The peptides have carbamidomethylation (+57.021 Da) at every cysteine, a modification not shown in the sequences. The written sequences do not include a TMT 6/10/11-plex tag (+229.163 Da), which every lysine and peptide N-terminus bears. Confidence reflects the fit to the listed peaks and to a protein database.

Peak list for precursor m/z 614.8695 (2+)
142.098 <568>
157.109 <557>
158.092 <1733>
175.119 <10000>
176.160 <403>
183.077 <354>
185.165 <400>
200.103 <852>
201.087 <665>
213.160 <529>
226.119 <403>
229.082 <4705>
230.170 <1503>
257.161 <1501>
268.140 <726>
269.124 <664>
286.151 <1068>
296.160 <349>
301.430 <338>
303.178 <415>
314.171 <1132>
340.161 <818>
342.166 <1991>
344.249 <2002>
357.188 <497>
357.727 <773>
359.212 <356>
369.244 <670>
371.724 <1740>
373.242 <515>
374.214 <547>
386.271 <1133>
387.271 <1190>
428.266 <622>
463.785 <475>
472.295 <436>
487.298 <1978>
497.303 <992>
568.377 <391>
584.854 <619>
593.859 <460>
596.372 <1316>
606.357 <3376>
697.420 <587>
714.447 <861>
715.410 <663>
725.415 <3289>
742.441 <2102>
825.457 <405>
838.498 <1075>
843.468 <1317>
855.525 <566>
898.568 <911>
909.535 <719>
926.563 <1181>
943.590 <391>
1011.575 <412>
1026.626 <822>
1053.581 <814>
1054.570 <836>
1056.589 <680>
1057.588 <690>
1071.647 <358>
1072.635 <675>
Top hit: RQVEIAQR
Conf.: secure, 99%
Modifications: only the fixed ones; Calculated monoisotopic mass: 1227.7251 Da; Intensity explained: 61%; Bonds covered: 6 of 7; From protein: Argininosuccinate synthase (Ass1, P16460); Residues: 101-108; Taxon: Mus musculus; Residues whose order the peaks leave open: V3-E4
Ions assigned: 175.119 y1+, 606.357 prec-NH3++, 725.415 b4-NH3+, 742.441 b4+, 487.298 y4+, 371.724 b4++, 158.092 y1-NH3+, 230.170 tag ion, 843.468 y7+, 596.372 b3-NH3+, 926.563 b6+, 386.271 b1+, 314.171 internal EIA, 838.498 b5-NH3+, 286.151 y2-NH3+, 497.303 b2-NH3+, 898.568 a6+, 714.447 a4+, 200.103 internal AQ, 909.535 b6-NH3+, 715.410 y6+, 428.266 b5++, 855.525 b5+, 157.109 y1-H2O+, 374.214 y3+, 357.188 y3-NH3+, 463.785 b6++, 303.178 y2+, 825.457 y7-H2O+, 296.160 internal EIA-H2O

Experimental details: Sample: Mus musculus. Sample conditions: run type: fraction series; material: hippocampus; time: 12 months of age; extract: RIPA-insoluble fraction (8 M urea, 2% SDS); tmt mix: wild type and N40K transgenic; fraction: 30. The digesting enzyme was trypsin. The mass spectrometer used was Q Exactive HF, with HCD as the fragmentation method.